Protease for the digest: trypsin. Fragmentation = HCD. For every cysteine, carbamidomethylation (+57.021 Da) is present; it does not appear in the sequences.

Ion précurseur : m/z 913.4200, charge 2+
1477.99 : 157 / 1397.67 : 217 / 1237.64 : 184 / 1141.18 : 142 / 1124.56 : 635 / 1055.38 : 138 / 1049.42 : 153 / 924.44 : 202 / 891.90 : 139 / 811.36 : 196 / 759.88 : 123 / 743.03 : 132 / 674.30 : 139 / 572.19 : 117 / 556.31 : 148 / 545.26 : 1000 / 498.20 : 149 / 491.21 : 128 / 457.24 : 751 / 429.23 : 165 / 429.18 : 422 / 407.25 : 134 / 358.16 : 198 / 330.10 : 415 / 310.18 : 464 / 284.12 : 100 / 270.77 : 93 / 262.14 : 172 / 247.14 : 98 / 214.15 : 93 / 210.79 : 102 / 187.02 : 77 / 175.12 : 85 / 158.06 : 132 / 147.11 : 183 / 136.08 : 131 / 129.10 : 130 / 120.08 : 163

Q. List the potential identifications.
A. (carb)-NGDVCISILHEPGEDK
Conf.: secure, 99%

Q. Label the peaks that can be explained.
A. 129.10 = y1-H2O; 147.11 = y1; 158.06 = b1; 262.14 = y2; 284.12 = internal EPG; 330.10 = b3; 429.18 = b4; 545.26 = y5; 674.30 = y6; 811.36 = y7; 924.44 = y8; 1124.56 = y10; 1237.64 = y11; 1397.67 = y12

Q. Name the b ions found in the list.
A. b1, b3 and b4.

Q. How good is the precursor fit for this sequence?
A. Error -3.2 ppm vs. calculated m/z 913.4229.

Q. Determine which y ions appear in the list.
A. y1, y2, y5, y6, y7, y8, y10, y11 and y12.